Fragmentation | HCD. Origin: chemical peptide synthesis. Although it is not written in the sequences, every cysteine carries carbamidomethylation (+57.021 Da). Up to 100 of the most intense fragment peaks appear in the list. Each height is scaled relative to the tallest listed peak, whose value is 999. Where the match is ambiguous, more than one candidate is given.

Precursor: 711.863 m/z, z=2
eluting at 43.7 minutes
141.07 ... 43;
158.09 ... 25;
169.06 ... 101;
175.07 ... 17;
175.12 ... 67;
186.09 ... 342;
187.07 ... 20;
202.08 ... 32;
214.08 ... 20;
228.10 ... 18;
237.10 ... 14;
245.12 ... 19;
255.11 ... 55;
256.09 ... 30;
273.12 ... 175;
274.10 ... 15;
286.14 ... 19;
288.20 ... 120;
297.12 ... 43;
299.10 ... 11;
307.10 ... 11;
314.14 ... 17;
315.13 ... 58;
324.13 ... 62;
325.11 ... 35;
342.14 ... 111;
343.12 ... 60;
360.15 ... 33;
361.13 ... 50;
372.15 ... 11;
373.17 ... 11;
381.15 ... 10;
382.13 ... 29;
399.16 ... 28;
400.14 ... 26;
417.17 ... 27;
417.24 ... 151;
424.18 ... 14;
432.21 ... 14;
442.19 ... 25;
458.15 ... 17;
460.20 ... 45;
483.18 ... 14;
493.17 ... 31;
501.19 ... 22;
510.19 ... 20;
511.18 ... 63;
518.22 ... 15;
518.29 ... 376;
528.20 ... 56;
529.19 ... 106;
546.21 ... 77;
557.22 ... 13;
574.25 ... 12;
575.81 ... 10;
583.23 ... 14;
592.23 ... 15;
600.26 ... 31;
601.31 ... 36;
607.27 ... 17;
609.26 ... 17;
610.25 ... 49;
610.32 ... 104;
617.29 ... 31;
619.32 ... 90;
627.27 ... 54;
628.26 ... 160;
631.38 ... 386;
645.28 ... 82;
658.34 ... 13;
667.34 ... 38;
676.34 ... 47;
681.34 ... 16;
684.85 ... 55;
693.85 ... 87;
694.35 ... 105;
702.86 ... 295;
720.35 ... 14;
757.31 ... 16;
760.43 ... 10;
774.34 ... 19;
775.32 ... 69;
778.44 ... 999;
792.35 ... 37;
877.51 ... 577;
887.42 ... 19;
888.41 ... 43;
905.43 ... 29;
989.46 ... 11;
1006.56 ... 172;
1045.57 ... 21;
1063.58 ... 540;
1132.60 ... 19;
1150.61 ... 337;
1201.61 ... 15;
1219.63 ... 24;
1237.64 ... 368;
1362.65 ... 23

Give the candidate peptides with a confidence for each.
ANSSGEVFLTELR
Assignment confidence: 99%
Other contenders: -

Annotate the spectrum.
a2+ = 158.09, b2-NH3+ = 169.06, int(SS) = 175.07, y1+ = 175.12, b2+ = 186.09, int(GE) = 187.07, int(NS) = 202.08, a3+ = 245.12, b3-H2O+ = 255.11, b3-NH3+ = 256.09, b3+ = 273.12, int(SGE) = 274.10, int(GEV) = 286.14, y2+ = 288.20, b4-H2O+ = 342.14, b4-NH3+ = 343.12, b4+ = 360.15, int(SSGE) = 361.13, int(SGEV) = 373.17, b5-H2O+ = 399.16, b5-NH3+ = 400.14, b5+ = 417.17, y3+ = 417.24, a6+ = 518.22, y4+ = 518.29, b6-H2O+ = 528.20, b6-NH3+ = 529.19, b6+ = 546.21, y10++ = 575.81, y11-H2O++ = 610.32, a7+ = 617.29, y11++ = 619.32, b7-H2O+ = 627.27, b7-NH3+ = 628.26, y5+ = 631.38, b7+ = 645.28, y12-H2O++ = 667.34, y12++ = 676.34, precursor-H2O++ = 702.86, y6-H2O+ = 760.43, b8-H2O+ = 774.34, b8-NH3+ = 775.32, y6+ = 778.44, b8+ = 792.35, y7+ = 877.51, b9-H2O+ = 887.42, b9-NH3+ = 888.41, b9+ = 905.43, b10-NH3+ = 989.46, y8+ = 1006.56, y9-H2O+ = 1045.57, y9+ = 1063.58, y10-H2O+ = 1132.60, y10+ = 1150.61, y11-H2O+ = 1219.63, y11+ = 1237.64

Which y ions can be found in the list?
y1, y2, y3, y4, y5, y6, y7, y8, y9, y10, y11 and y12.

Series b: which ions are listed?
b2, b3, b4, b5, b6, b7, b8 and b9.

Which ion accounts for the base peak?
The signal at m/z 778.44 is annotated y6+: the last 6 residues (FLTELR), charge 1+.

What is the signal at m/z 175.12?
Assignment for m/z 175.12: y1+, i.e. the last residue (R), charge 1+.